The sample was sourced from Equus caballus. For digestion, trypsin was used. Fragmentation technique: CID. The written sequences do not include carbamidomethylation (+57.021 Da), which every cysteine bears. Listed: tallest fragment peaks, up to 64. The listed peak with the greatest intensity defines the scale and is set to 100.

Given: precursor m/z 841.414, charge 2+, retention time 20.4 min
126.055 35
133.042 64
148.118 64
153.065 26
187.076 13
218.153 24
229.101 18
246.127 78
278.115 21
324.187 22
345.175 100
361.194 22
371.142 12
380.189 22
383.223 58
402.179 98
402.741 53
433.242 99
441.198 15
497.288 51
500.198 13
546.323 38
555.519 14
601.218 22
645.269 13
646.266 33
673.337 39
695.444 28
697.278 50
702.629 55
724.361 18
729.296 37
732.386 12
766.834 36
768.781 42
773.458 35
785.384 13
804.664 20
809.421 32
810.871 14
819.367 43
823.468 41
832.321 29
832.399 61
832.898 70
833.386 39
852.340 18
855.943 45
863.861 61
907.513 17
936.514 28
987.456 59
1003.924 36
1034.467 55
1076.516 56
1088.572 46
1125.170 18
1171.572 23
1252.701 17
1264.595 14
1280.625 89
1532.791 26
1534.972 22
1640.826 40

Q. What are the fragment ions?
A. [(218.15, "y2"), (433.24, "y4"), (546.32, "y5"), (773.46, "y7"), (936.51, "y8"), (1280.63, "y11"), (402.18, "b3"), (645.27, "b5"), (729.30, "b6-NH3"), (133.04, "a1"), (246.13, "a2"), (832.40, "parent-H2O(2+)"), (832.90, "parent-NH3(2+)")]

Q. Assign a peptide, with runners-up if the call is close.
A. CLQNETYNILSQAK, confident, 99%

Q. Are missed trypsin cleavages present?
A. No missed cleavages.

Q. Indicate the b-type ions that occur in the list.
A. b3 and b5.

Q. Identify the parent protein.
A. Acrosin-binding protein (ACRBP, A0A9L0R2I4), residues 642 to 655.

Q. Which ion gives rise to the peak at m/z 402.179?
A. m/z 402.179 is b3: the first 3 residues (CLQ), charge 1+.